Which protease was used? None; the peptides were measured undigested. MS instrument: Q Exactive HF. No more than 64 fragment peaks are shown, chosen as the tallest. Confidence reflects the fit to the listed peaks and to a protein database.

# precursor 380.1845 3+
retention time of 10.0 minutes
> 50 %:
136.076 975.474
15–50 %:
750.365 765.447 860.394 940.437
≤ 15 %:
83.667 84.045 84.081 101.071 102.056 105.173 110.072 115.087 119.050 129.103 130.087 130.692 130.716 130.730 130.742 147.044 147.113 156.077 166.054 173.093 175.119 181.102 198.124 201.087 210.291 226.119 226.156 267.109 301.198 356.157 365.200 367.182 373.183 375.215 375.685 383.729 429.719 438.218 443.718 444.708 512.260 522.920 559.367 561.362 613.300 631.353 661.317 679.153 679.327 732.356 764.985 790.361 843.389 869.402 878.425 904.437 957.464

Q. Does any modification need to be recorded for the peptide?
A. No reportable modification.

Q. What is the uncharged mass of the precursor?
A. 1137.532 Da, from (m/z − 1.00728) × 3.

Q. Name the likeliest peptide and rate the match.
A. YPQHTRHEA
Certainty: 0.99

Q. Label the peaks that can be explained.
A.
136.076 → immonium Y
975.474 → y(8)
750.365 → y(6)
110.072 → immonium H
375.685 → y(6) 2+
613.300 → y(5)
226.119 → int(PQ)
878.425 → y(7)
201.087 → y(2)-H2O
198.124 → int(PQ-CO)
356.157 → y(3)
957.464 → y(8)-H2O
84.045 → immonium E-H2O
102.056 → immonium E
732.356 → y(6)-H2O
101.071 → immonium Q
512.260 → y(4)
267.109 → int(HE)